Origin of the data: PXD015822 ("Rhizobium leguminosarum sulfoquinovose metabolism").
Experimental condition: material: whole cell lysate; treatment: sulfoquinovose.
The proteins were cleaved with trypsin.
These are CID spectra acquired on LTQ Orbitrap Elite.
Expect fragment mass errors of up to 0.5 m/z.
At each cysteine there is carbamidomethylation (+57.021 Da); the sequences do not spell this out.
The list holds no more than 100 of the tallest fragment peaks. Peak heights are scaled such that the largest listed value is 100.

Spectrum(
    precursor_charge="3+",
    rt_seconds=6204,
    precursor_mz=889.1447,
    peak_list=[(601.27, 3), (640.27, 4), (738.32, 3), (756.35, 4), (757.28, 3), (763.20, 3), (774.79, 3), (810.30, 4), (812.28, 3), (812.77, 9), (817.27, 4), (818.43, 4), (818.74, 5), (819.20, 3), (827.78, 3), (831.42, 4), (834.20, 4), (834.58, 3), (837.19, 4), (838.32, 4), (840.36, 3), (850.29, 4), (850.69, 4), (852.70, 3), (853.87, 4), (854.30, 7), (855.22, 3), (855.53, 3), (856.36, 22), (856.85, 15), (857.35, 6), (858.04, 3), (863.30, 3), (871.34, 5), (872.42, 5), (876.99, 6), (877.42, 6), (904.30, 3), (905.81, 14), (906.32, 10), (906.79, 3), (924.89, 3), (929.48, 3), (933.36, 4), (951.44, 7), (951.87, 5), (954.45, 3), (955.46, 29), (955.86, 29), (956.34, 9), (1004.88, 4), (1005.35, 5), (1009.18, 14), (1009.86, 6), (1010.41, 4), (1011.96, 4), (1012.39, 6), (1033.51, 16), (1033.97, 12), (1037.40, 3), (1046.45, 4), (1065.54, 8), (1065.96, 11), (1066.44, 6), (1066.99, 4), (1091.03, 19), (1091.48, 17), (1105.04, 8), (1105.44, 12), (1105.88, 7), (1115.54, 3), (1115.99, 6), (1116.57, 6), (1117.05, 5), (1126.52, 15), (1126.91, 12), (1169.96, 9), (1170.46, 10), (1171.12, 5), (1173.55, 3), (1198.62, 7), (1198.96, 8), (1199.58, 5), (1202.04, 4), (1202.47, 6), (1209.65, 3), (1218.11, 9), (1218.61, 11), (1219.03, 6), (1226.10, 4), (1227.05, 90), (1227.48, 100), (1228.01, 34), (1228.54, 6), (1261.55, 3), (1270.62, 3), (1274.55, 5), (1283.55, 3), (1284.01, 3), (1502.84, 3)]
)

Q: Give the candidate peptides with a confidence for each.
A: VIGGSADGVVVGTAIVNQVATSLTHDGK, probability 99%

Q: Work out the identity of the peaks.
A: b9 = 756.35, y17++ = 856.85, y18++ = 905.81, y9 = 929.48, b11 = 954.45, y19++ = 955.86, y21++ = 1033.51, y22++ = 1091.03, b24++ = 1105.44, y23++ = 1126.52, y24++ = 1170.46, y25++ = 1198.96, y26-H2O++ = 1218.11, y26++ = 1227.48, y12 = 1270.62

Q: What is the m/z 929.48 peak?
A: The signal at m/z 929.48 is annotated y9: the last 9 residues (ATSLTHDGK), charge 1+.

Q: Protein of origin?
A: Tryptophan synthase alpha chain (trpA, A0A154IR96, Rhizobium leguminosarum), residues 223 to 250 (not unique: other genes encoding it, 1).

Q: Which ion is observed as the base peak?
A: m/z 1227.48 is y26++: the last 26 residues (GGSADGVVVGTAIVNQVATSLTHDGK), charge 2+.